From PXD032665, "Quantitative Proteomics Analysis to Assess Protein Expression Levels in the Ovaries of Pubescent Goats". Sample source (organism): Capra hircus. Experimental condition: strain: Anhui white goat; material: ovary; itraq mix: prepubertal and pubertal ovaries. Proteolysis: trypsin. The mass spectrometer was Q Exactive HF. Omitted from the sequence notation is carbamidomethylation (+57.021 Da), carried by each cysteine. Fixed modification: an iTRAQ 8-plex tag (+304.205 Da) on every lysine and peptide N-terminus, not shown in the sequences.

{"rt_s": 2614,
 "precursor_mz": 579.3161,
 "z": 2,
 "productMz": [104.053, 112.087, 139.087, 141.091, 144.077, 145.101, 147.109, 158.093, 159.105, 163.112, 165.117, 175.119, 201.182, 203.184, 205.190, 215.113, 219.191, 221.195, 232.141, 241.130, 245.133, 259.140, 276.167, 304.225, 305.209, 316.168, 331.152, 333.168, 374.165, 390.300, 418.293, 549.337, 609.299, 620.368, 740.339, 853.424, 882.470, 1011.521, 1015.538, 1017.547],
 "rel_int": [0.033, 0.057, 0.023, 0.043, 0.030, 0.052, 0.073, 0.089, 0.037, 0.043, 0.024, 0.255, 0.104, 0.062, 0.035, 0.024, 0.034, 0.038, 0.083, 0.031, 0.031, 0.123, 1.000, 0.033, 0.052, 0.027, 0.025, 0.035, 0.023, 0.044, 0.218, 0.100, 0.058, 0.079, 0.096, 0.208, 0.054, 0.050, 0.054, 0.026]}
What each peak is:
276.167: y_2
175.119: y_1
418.293: b_1
259.140: y_2-17
549.337: b_2
740.339: y_6
158.093: y_1-17
620.368: b_3
609.299: y_5
112.087: imm. R-17
882.470: b_5
390.300: a_1
104.053: imm. M
374.165: y_3-17
Top hit: LMAFDTR (99%)
PTMs: only the fixed ones
Molecular formula: C44[13C]7H84N13[15N]O14S
Monoisotopic mass: 1156.6217 Da
Mass error: -3.5 ppm
Bond coverage: 5 of 6